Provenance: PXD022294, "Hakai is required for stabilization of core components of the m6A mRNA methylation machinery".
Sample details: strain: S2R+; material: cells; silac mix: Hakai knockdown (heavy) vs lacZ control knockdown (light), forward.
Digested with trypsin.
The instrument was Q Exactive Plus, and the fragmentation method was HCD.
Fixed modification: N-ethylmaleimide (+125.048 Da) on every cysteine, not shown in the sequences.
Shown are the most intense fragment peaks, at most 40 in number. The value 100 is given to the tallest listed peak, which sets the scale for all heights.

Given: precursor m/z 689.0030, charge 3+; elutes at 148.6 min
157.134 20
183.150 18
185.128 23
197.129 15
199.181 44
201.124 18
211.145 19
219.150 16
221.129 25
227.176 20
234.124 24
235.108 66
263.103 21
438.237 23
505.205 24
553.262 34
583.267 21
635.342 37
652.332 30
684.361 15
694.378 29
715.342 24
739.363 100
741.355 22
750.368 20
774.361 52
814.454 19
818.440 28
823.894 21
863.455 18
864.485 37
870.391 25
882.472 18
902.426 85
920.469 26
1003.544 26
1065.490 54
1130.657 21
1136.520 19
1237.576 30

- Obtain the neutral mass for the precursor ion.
  2063.987 Da, obtained as 3 × (m/z − 1.00728).

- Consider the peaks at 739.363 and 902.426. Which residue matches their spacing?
  The observed gap, 163.063, agrees with the residue mass of tyrosine (Y), 163.063.

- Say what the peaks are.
  - 183.150: internal-PL-CO
- 199.181: internal-LI-CO
- 211.145: internal-PL
- 227.176: internal-LI
- 235.108: a2
- 263.103: b2
- 438.237: y3
- 505.205: b4
- 553.262: y4
- 652.332: y5
- 715.342: b6
- 739.363: y6
- 902.426: y7
- 1065.490: y8
- 1136.520: y9
- 1237.576: y10

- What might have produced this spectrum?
  DFQNPLITAYYSVDYQK
How sure: very strong

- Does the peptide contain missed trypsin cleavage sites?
  No missed cleavages.

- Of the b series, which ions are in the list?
  b2, b4 and b6.

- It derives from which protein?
  Protein disulfide-isomerase (Q9TWZ1), residues 249 to 265; number of other genes with the same peptide: 1.

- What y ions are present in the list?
  y3, y4, y5, y6, y7, y8, y9 and y10.